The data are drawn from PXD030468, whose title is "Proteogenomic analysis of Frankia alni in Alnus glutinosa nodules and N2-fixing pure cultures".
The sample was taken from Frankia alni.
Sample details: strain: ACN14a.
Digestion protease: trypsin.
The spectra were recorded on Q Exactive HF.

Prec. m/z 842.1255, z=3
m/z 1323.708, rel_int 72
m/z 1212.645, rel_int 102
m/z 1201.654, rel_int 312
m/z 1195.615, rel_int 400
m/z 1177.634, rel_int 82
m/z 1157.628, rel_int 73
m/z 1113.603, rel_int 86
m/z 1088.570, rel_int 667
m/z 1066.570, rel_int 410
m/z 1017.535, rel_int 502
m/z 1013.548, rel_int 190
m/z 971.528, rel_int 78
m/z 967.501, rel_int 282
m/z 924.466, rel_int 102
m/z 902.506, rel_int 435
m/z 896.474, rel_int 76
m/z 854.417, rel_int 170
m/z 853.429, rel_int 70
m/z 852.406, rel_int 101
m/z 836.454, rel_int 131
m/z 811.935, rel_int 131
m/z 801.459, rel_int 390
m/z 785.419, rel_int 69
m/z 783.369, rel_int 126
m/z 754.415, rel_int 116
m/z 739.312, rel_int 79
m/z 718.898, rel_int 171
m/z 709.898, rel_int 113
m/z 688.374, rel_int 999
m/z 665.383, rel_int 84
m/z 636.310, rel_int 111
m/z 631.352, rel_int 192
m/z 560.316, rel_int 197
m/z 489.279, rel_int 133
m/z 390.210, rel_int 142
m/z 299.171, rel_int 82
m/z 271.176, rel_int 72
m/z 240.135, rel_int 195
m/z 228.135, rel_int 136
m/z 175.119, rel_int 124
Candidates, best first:
  GLGAAEHFALVEKLADTLGAAVGASR	0.99
Mods: none
Precursor error: +4.0 ppm
Share of listed intensity explained: 85%
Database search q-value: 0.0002
Stretches of unproven order: G1-L2, A5-H7, F8-A9, G23-S25
Annotated peaks:
m/z 1323.708, rel_int 72, ann b13
m/z 1212.645, rel_int 102, ann ?
m/z 1201.654, rel_int 312, ann y13
m/z 1195.615, rel_int 400, ann b12
m/z 1177.634, rel_int 82, ann y24++
m/z 1157.628, rel_int 73, ann ?
m/z 1113.603, rel_int 86, ann y22++
m/z 1088.570, rel_int 667, ann y12
m/z 1066.570, rel_int 410, ann b11
m/z 1017.535, rel_int 502, ann y11
m/z 1013.548, rel_int 190, ann ?
m/z 971.528, rel_int 78, ann ?
m/z 967.501, rel_int 282, ann b10
m/z 924.466, rel_int 102, ann ?
m/z 902.506, rel_int 435, ann y10
m/z 896.474, rel_int 76, ann ?
m/z 854.417, rel_int 170, ann b9
m/z 853.429, rel_int 70, ann ?
m/z 852.406, rel_int 101, ann ?
m/z 836.454, rel_int 131, ann parent-NH3+++
m/z 811.935, rel_int 131, ann b16++
m/z 801.459, rel_int 390, ann y9
m/z 785.419, rel_int 69, ann y24+++
m/z 783.369, rel_int 126, ann ?
m/z 754.415, rel_int 116, ann b15++
m/z 739.312, rel_int 79, ann ?
m/z 718.898, rel_int 171, ann b14++
m/z 709.898, rel_int 113, ann b14-H2O++
m/z 688.374, rel_int 999, ann y8
m/z 665.383, rel_int 84, ann y14++
m/z 636.310, rel_int 111, ann b7
m/z 631.352, rel_int 192, ann y7
m/z 560.316, rel_int 197, ann y6
m/z 489.279, rel_int 133, ann y5
m/z 390.210, rel_int 142, ann y4
m/z 299.171, rel_int 82, ann b4
m/z 271.176, rel_int 72, ann a4
m/z 240.135, rel_int 195, ann ?
m/z 228.135, rel_int 136, ann b3
m/z 175.119, rel_int 124, ann y1